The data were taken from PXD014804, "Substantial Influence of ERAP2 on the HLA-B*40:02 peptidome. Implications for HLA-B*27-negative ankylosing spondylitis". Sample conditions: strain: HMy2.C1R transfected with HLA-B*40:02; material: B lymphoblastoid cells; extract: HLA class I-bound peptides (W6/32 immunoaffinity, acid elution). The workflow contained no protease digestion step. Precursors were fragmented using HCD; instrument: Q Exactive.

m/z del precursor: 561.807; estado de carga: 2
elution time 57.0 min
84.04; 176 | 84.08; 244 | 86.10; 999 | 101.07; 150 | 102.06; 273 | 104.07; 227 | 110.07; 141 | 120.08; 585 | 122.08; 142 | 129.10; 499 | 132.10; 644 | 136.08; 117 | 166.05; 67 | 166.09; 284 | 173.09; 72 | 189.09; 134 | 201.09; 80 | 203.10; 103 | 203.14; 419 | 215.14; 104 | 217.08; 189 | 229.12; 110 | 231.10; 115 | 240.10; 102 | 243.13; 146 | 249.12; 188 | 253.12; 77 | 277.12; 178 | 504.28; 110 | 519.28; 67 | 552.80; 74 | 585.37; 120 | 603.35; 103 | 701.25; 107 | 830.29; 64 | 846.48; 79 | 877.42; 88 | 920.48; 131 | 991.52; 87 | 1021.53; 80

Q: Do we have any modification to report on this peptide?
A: No.

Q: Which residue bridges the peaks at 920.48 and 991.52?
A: With a residue mass of 71.04, alanine (A) matches the gap of 71.04.

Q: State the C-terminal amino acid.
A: L/I, leucine or isoleucine.

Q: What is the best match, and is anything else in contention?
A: FEKVVTSEAL
Match confidence: almost certain, 99%
Alternatives: -

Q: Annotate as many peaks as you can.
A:
E-H2O immonium	84.04
K-NH3 immonium	84.08
L/I immonium	86.10
E immonium	102.06
F immonium	120.08
y1	132.10
internal EA-CO	173.09
internal TS	189.09
internal EA	201.09
y2	203.14
internal SE	217.08
a2	249.12
b2	277.12
b4	504.28
precursor-H2O 2+	552.80
b5	603.35
b8	920.48
b9	991.52

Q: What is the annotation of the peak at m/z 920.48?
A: The ion b8 gives the peak at m/z 920.48; it corresponds to the first 8 residues (FEKVVTSE), charge 1+.

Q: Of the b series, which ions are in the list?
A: b2, b4, b5, b8 and b9.